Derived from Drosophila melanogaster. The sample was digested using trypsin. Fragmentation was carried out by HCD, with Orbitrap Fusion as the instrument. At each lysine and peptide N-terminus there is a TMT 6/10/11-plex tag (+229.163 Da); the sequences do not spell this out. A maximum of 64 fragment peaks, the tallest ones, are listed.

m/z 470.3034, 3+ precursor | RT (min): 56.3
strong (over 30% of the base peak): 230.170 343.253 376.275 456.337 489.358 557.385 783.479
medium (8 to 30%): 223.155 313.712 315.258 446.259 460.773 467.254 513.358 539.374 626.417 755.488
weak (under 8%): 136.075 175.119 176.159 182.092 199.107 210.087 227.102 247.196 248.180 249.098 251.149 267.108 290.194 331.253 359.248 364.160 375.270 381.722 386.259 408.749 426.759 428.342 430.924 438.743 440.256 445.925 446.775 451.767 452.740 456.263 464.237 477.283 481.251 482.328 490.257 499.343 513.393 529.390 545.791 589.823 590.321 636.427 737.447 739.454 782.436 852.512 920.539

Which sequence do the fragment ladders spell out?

The precursor m/z of 470.3034 at charge 3+ translates to a neutral mass of 1407.888 Da.

Starting from water plus a proton (19.018), the y series reads from the C-terminus:
y1 376.275: +357.257 = K(+229.16)
y2 489.358: +113.083 = L/I
y3 626.417: +137.059 = H
y5 852.512: +226.095 = a gap (could be E + P, in either order)
Remainder from the last y ion to MH+: 556.38 = an unresolved gap

With a proton (1.007) as the starting point, the b ladder from the N-terminus reads:
b1 343.253: +342.246 = L/I with the terminal +229.16
b2 456.337: +113.084 = L/I
b3 557.385: +101.048 = T
b5 783.479: +226.094 = a gap (could be E + P, in either order)
b6 920.539: +137.060 = H
Whole peptide (MH+, less water) minus the last b ion: 470.35 = a gap (could be K(+229.16) + L/I, in either order)

From these steps alone: LLT{226.094}HLK. L = Leu or Ile.

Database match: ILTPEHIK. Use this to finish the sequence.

Gap 226.094 -> PE (226.095)
Whole peptide: calculated 1407.886 Da, measured 1407.888.

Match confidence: 99%
Interpreted peaks: 199.107 internal TP, 223.155 internal HI-CO, 227.102 internal PE, 230.170 tag ion, 249.098 internal EH-H2O, 251.149 internal HI, 267.108 internal EH, 313.712 y3(2+), 315.258 a1, 343.253 b1, 359.248 y1-NH3, 364.160 internal PEH, 376.275 y1, 426.759 y5(2+), 428.342 a2, 451.767 b6-H2O(2+), 456.337 b2, 460.773 b6(2+), 477.283 y6(2+), 489.358 y2, 529.390 a3, 539.374 b3-H2O, 557.385 b3, 626.417 y3, 636.427 b4-H2O, 737.447 y4-H2O, 755.488 a5, 783.479 b5, 852.512 y5, 920.539 b6